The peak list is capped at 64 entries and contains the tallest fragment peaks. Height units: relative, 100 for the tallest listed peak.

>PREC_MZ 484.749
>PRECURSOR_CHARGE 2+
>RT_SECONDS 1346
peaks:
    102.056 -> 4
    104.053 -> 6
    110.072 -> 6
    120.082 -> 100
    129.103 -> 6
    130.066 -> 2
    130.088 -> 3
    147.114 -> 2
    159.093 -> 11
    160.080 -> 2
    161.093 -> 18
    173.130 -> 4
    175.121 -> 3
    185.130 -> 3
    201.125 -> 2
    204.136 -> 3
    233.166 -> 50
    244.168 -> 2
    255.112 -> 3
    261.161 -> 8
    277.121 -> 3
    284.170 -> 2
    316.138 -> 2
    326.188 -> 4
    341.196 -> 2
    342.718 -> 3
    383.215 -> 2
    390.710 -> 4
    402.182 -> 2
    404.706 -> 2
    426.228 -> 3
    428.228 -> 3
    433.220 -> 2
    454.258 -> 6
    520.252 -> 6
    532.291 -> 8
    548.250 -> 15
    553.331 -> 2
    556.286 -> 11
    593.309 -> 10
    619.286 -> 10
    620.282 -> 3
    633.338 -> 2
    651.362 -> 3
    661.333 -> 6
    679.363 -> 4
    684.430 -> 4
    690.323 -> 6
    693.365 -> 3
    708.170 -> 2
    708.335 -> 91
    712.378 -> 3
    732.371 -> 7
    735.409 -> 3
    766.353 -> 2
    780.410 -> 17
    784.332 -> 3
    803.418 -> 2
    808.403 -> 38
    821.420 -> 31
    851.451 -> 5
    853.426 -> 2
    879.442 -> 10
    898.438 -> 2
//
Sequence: FIDRFEAA, secure, 99%
Mods: none | Theoretical neutral mass: 967.4763 Da | Backbone bonds with an ion: 7 of 7 | Residues whose order the peaks leave open: none
Fragment matches: 102.06 Imm-E, 120.08 Imm-F, 161.09 y2, 233.17 a2, 261.16 b2, 277.12 internal FE, 404.71 b6^2, 433.22 internal RFE, 532.29 b4, 548.25 internal DRFE, 593.31 y5, 651.36 a5, 679.36 b5, 690.32 y6-18, 708.34 y6, 780.41 a6, 808.40 b6, 821.42 y7, 851.45 a7, 879.44 b7

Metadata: Label-free proteomics of sulfate-reducing bacteria grown on different alcohols as electron donors, with lactate as a non-alcohol control, to identify the alcohol dehydrogenases and aldehyde oxidoreductases used. Desulfofundulus kuznetsovii TPOSR was grown on methanol, ethanol, propanediols, butanol, pentanol and heptanol, with and without cobalt and vitamin B12. Desulfofundulus australicum and Solidesulfovibrio carbinolicus were grown on methanol, ethanol and lactate, in biological triplicates. Recorded for this sample: material: cells; genotype: wild type; treatment: electron donor: ethanol; dose: 20 mM; medium: sulfate basal medium with cobalt and vitamin B12; time: mid-exponential phase. Proteolysis: trypsin. Data were collected with HCD fragmentation on Orbitrap Exploris 480.